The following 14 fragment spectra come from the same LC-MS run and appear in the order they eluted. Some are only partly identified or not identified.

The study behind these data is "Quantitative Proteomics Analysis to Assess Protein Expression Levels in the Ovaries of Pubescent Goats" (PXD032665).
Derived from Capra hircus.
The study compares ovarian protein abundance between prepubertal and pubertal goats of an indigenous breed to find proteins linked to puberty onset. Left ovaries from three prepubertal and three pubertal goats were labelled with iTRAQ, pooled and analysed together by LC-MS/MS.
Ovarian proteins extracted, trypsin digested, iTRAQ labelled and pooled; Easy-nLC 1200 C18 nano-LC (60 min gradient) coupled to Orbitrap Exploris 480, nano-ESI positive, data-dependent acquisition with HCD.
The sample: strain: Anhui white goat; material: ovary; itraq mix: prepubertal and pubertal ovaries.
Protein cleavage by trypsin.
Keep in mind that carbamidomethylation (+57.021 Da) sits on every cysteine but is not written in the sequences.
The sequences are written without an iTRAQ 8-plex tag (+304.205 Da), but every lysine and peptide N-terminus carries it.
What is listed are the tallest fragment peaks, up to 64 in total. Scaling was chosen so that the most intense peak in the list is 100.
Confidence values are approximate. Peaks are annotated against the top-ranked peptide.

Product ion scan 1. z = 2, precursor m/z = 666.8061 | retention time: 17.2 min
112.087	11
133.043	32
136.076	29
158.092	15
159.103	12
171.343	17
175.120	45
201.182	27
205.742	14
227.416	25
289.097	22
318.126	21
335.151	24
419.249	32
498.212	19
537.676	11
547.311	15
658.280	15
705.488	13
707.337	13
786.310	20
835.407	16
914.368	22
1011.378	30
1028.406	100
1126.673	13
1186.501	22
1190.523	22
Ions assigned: 175.120 y1, 335.151 y2, 498.212 y3, 786.310 y5, 914.368 y6, 419.249 b1, 547.311 b2, 707.337 b3, 835.407 b4, 158.092 y1-NH3, 318.126 y2-NH3, 289.097 QC internal, 112.087 immonium R-NH3, 133.043 immonium C(cam), 136.076 immonium Y
First choice: NQCQYCR - very strong, 99%
Precursor mass error: -3.1 ppm | Precursor neutral mass: 1331.598 Da

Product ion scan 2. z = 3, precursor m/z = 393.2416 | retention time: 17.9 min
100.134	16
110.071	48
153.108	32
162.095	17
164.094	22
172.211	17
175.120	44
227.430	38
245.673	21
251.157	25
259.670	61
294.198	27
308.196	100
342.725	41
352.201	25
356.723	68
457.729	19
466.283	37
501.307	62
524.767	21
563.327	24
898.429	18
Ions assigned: 175.120 y1, 563.327 y5, 259.670 b2^2+, 308.196 b3^2+, 356.723 b4^2+, 352.201 y3-NH3, 501.307 b2-NH3, 251.157 b2-NH3^2+
First choice: RGPPPPPR - strong, 90%
Precursor mass error: -0.4 ppm | Precursor neutral mass: 1176.703 Da

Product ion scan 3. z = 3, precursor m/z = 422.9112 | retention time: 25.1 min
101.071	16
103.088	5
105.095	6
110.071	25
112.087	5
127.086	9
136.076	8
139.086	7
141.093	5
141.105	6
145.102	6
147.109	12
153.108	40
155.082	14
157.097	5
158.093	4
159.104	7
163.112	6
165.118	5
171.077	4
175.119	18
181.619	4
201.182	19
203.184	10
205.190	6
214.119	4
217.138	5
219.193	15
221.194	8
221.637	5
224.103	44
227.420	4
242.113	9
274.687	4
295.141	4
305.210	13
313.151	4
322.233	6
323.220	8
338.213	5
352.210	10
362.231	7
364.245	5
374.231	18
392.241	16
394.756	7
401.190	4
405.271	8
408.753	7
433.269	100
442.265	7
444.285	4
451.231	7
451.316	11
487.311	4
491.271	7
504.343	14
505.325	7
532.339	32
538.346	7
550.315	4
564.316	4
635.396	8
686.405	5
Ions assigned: 175.119 y1, 451.231 y3, 564.316 y4, 352.210 b3^2+, 408.753 b4^2+, 158.093 y1-NH3, 101.071 immonium Q, 112.087 immonium R-NH3, 305.210 whole tag
First choice: RNQLFER - moderate, 80%
Precursor neutral mass: 1265.712 Da

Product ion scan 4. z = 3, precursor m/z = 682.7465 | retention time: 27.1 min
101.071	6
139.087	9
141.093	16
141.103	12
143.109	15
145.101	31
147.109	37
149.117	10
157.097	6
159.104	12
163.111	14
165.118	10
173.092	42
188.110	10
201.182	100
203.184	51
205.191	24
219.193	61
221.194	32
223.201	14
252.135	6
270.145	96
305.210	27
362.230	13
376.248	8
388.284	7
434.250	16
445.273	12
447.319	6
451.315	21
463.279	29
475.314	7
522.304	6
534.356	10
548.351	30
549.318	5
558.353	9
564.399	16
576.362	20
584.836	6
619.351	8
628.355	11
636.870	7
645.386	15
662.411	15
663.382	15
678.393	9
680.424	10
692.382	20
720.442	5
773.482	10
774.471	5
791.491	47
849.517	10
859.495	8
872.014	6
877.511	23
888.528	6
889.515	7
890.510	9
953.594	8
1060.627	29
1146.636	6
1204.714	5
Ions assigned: 451.315 y1, 564.399 y2, 434.250 b1, 549.318 b5^2+, 584.836 b6^2+, 628.355 b7^2+, 692.382 b8^2+, 849.517 b2-NH3, 619.351 b7-H2O^2+, 101.071 immonium Q, 305.210 whole tag
First choice: EKGSSASQVLK - strong, 90%
Precursor mass error: -3.5 ppm | Protein match: Solute carrier family 25 member 3 (SLC25A3, A0A452G9E1) | Precursor neutral mass: 2045.218 Da

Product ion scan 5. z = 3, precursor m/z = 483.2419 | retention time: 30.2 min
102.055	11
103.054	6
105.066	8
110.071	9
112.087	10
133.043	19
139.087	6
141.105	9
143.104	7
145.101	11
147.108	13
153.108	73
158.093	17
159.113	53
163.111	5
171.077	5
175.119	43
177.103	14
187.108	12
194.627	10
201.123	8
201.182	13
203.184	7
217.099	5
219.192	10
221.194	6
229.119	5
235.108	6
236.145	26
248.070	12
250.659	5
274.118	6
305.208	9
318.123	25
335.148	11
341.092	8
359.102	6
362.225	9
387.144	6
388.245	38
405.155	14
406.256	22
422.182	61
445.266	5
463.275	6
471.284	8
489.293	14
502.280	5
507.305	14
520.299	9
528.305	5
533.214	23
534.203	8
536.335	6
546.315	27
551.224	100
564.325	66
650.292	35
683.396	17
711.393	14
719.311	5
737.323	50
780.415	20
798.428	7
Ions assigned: 175.119 y1, 335.148 y2, 422.182 y3, 551.224 y4, 650.292 y5, 737.323 y6, 406.256 b1, 507.305 b2, 564.325 b3, 711.393 b4, 798.428 b5, 158.093 y1-NH3, 318.123 y2-NH3, 405.155 y3-NH3, 533.214 y4-H2O, 534.203 y4-NH3, 719.311 y6-H2O, 489.293 b2-H2O, 546.315 b3-H2O, 780.415 b5-H2O, 536.335 a3, 159.113 SV-CO internal, 187.108 SV internal, 201.123 VE-CO internal, 229.119 VE internal, 235.108 FS internal, 248.070 SC internal, 102.055 immonium E, 112.087 immonium R-NH3, 133.043 immonium C(cam)
First choice: TTGFSVESCR - very strong, 99%
Precursor mass error: -2.8 ppm | Precursor neutral mass: 1446.704 Da

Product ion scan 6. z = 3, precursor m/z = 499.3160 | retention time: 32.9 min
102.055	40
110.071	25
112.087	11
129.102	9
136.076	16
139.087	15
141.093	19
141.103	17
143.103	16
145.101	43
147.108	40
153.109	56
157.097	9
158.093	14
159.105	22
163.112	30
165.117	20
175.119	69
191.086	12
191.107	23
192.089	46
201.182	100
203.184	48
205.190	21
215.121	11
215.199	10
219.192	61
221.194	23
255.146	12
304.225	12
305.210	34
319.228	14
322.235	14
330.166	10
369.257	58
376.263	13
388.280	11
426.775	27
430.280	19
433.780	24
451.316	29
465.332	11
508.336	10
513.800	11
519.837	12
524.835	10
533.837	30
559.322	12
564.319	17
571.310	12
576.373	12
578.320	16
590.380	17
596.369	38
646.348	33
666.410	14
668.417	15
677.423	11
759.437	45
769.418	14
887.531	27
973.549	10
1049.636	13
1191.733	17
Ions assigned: 175.119 y1, 430.280 y4, 559.322 y5, 646.348 y6, 759.437 y7, 369.257 b1^2+, 533.837 b4^2+, 590.380 b5^2+, 158.093 y1-NH3, 1049.636 b4-NH3, 524.835 b4-H2O^2+, 330.166 LSE internal, 102.055 immonium E, 112.087 immonium R-NH3, 305.210 whole tag
First choice: KLSELAAR - very strong, 99%
Precursor mass error: -5.5 ppm | Precursor neutral mass: 1494.926 Da

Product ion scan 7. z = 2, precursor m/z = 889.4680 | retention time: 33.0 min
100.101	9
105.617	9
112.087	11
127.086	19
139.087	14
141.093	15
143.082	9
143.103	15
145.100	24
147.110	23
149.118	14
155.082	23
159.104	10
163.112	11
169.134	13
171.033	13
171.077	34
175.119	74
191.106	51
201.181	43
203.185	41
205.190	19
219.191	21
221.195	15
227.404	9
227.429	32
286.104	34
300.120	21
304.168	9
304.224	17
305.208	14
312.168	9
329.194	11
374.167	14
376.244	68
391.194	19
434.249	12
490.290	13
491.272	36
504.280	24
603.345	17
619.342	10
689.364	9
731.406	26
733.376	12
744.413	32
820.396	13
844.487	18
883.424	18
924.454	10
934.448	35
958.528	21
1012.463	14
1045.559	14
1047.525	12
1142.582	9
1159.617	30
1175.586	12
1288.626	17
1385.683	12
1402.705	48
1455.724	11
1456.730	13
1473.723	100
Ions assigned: 175.119 y1, 391.194 y3, 504.280 y4, 603.345 y5, 731.406 y6, 844.487 y7, 958.528 y8, 1045.559 y9, 1159.617 y10, 1288.626 y11, 1402.705 y12, 376.244 b1, 490.290 b2, 619.342 b3, 733.376 b4, 820.396 b5, 934.448 b6, 1047.525 b7, 1175.586 b8, 374.167 y3-NH3, 1142.582 y10-NH3, 1385.683 y12-NH3, 112.087 immonium R-NH3
First choice: ANENSNIQVLSER - very strong, 99%
Precursor mass error: -3.3 ppm | Precursor neutral mass: 1776.921 Da

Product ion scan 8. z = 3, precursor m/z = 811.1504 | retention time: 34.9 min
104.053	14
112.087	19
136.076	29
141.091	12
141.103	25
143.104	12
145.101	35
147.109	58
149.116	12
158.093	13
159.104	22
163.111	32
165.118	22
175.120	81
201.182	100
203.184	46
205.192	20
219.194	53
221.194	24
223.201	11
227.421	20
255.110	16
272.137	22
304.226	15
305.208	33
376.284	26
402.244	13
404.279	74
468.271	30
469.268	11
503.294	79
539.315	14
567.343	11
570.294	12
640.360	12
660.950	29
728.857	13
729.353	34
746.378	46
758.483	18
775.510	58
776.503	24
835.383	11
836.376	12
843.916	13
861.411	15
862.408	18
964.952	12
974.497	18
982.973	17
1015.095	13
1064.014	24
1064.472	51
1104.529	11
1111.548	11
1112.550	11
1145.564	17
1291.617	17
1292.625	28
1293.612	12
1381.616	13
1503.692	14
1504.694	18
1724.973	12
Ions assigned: 175.120 y1, 775.510 y4, 660.950 y6^2+, 404.279 b1, 567.343 b2, 1111.548 b7, 158.093 y1-NH3, 758.483 y4-NH3, 376.284 a1, 112.087 immonium R-NH3, 136.076 immonium Y, 1112.550 b7 M+1
First choice: VYSLNDDLKPAKR - strong, 90%
Precursor mass error: -2.8 ppm | Precursor neutral mass: 2430.429 Da

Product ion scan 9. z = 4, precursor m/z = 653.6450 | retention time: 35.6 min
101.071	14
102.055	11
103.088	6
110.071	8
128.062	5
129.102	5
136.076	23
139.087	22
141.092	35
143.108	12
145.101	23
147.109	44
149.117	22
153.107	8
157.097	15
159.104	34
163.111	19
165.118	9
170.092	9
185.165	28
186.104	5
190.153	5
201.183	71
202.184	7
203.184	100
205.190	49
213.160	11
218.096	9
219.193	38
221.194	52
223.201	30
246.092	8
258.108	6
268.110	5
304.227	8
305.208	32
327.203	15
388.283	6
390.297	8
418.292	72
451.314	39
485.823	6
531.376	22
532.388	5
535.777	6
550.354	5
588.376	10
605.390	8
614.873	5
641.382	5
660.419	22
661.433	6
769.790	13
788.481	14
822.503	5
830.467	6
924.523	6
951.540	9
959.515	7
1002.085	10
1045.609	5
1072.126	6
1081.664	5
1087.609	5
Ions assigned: 451.314 y1, 485.823 y3^2+, 550.354 y4^2+, 614.873 y5^2+, 418.292 b1, 531.376 b2, 660.419 b3, 788.481 b4, 951.540 b5, 1081.664 y4-H2O, 822.503 y6-NH3^2+, 1072.126 b10-H2O^2+, 390.297 a1, 101.071 immonium Q, 102.055 immonium E, 136.076 immonium Y
First choice: LLEQYKEESKK - very strong, 99%
Precursor mass error: -6.1 ppm | Precursor neutral mass: 2610.551 Da

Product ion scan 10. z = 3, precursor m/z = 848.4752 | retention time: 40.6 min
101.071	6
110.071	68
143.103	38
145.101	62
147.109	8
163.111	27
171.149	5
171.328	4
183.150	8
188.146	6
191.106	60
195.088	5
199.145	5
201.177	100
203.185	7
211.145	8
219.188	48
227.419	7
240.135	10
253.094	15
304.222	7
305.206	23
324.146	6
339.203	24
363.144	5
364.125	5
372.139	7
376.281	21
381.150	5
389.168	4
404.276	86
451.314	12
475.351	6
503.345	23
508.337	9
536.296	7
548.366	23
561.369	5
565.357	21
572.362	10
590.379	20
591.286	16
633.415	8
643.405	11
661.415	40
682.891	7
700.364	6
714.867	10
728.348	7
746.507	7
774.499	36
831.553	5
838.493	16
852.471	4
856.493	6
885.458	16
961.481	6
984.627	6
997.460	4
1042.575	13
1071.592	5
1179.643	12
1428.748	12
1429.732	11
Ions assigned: 451.314 y1, 548.366 y2, 831.553 y5, 1071.592 b8, 536.296 b8^2+, 1428.748 b11, 714.867 b11^2+, 885.458 b14^2+, 561.369 a3, 110.071 immonium H
First choice: RGAPPSSNIEDFHGLLPK - strong, 90%
Precursor mass error: -3.1 ppm | Protein match: Matrin-3 (MATR3, A0A8C2PFC6) | Precursor neutral mass: 2542.404 Da

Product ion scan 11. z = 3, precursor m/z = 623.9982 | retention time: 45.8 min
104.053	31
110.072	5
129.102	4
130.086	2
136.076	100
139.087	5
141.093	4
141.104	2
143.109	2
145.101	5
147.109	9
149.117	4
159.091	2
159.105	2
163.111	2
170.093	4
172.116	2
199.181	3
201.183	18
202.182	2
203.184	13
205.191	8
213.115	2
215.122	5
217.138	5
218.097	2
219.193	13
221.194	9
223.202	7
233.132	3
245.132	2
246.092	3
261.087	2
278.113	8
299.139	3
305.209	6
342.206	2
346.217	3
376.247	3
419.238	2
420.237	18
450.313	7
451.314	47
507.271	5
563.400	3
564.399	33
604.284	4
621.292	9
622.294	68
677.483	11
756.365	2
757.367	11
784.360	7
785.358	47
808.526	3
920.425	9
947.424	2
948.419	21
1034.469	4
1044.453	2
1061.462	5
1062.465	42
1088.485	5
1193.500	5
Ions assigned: 451.314 y1, 564.399 y2, 677.483 y3, 808.526 y4, 420.237 b1, 507.271 b2, 622.294 b3, 785.358 b4, 948.419 b5, 1062.465 b6, 1193.500 b7, 604.284 b3-H2O, 1044.453 b6-H2O, 757.367 a4, 920.425 a5, 1034.469 a6, 217.138 ML-CO internal, 245.132 ML internal, 278.113 YN internal, 104.053 immonium M, 136.076 immonium Y, 305.209 whole tag
First choice: DSDYYNMLLK - very strong, 99%
Precursor mass error: -4.1 ppm | Precursor neutral mass: 1868.973 Da

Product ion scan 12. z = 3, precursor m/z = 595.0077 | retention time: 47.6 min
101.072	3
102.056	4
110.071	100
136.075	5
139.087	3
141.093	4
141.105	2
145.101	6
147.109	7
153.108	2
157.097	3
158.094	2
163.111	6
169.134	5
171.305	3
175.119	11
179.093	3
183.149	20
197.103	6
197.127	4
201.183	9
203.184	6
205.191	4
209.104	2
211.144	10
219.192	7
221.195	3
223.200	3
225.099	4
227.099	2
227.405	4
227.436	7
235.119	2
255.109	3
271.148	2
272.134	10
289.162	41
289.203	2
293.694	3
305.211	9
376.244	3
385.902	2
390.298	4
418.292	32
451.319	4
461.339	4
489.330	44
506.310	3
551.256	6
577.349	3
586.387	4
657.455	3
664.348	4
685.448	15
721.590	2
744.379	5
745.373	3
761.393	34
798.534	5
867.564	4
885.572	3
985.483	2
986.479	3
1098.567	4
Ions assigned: 175.119 y1, 289.162 y2, 551.256 y4, 664.348 y5, 761.393 y6, 985.483 y8, 1098.567 y9, 418.292 b1, 489.330 b2, 586.387 b3, 685.448 b4, 798.534 b5, 885.572 b6, 158.094 y1-NH3, 271.148 y2-H2O, 272.134 y2-NH3, 867.564 b6-H2O, 390.298 a1, 461.339 a2, 657.455 a4, 169.134 PV-CO internal, 183.149 PI-CO internal, 197.103 SH-CO internal, 197.127 PV internal, 211.144 PI internal, 225.099 SH internal, 235.119 HP internal, 110.071 immonium H, 305.211 whole tag, 986.479 y8 M+1
First choice: LAPVLSHPIFDNR - very strong, 99%
Precursor mass error: -4.6 ppm | Precursor neutral mass: 1782.001 Da

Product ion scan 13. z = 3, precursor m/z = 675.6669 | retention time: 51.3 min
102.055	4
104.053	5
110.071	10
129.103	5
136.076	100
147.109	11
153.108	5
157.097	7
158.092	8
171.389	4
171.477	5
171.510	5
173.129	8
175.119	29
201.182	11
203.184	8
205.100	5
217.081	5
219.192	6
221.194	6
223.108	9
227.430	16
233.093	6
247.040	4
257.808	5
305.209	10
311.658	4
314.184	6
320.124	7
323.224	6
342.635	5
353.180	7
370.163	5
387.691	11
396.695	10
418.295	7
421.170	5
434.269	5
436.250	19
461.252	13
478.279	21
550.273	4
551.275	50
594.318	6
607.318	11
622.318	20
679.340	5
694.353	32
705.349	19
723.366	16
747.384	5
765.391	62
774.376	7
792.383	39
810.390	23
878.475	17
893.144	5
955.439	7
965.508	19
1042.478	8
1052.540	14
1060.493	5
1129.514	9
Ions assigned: 175.119 y1, 478.279 y4, 607.318 y5, 694.353 y6, 765.391 y7, 878.475 y8, 965.508 y9, 1052.540 y10, 436.250 b1, 622.318 b3, 723.366 b4, 1060.493 b7, 158.092 y1-NH3, 314.184 y3-NH3, 461.252 y4-NH3, 747.384 y7-H2O, 705.349 b4-H2O, 792.383 b5-H2O, 1042.478 b7-H2O, 1129.514 b8-H2O, 594.318 a3, 129.103 GV-CO internal, 157.097 GV internal, 217.081 SE internal, 421.170 SEFG internal, 102.055 immonium E, 104.053 immonium M, 136.076 immonium Y
First choice: MDATSYSSIASEFGVR - very strong, 99%
Precursor mass error: -1.9 ppm | Precursor neutral mass: 2023.979 Da

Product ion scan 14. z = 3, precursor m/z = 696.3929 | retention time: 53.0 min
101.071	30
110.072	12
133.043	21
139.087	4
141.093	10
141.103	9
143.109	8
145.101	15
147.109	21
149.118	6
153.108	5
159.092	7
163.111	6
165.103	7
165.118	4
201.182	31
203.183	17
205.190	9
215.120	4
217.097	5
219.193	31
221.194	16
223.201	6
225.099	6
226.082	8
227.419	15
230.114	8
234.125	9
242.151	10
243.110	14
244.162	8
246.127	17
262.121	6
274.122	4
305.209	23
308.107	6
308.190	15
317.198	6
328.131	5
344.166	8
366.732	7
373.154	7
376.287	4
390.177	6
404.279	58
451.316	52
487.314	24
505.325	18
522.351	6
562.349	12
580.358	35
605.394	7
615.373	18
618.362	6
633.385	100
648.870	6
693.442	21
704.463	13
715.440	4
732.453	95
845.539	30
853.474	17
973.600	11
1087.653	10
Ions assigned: 451.316 y1, 580.358 y2, 693.442 y3, 853.474 y4, 404.279 b1, 505.325 b2, 633.385 b3, 732.453 b4, 845.539 b5, 973.600 b6, 562.349 y2-H2O, 487.314 b2-H2O, 615.373 b3-H2O, 376.287 a1, 605.394 a3, 704.463 a4, 230.114 TQ internal, 242.151 IQ internal, 243.110 QN internal, 246.127 CL-CO internal, 274.122 CL internal, 308.107 FC internal, 390.177 QNF internal, 101.071 immonium Q, 133.043 immonium C(cam), 305.209 whole tag
First choice: VTQVIQNFCLEK - very strong, 99%
Precursor mass error: -6.6 ppm | Precursor neutral mass: 2086.157 Da